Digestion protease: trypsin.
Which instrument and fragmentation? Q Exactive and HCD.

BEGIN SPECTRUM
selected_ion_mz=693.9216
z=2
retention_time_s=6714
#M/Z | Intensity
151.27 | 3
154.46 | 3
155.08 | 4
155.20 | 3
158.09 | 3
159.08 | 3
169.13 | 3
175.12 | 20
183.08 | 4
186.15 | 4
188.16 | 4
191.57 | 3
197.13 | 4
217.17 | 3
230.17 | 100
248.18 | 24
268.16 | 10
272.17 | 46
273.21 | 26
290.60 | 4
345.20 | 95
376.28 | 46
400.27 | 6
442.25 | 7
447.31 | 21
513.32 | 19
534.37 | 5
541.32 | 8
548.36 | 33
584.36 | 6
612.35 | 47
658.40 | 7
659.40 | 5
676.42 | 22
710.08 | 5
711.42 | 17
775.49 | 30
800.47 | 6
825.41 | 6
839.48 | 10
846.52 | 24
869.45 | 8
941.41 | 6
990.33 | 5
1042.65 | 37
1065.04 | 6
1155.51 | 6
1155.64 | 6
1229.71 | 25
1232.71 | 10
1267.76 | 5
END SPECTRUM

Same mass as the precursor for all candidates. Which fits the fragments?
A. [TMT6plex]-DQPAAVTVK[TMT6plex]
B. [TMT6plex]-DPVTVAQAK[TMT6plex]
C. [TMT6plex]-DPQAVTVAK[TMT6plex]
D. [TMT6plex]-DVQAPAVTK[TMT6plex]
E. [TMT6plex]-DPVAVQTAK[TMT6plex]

E, that is, [TMT6plex]-DPVAVQTAK[TMT6plex].

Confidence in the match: confident, 99%
Matched peaks: internal-PV-CO at 169.13, internal-PV at 197.13, cleaved tag at 230.17, internal-PVA at 268.16, b1 at 345.20, y1 at 376.28, b2 at 442.25, y2 at 447.31, a3 at 513.32, b3 at 541.32, y3 at 548.36, a4 at 584.36, b4 at 612.35, y4-H2O at 658.40, y4-NH3 at 659.40, y4 at 676.42, b5 at 711.42, y5 at 775.49, b6 at 839.48, y6 at 846.52, y8 at 1042.65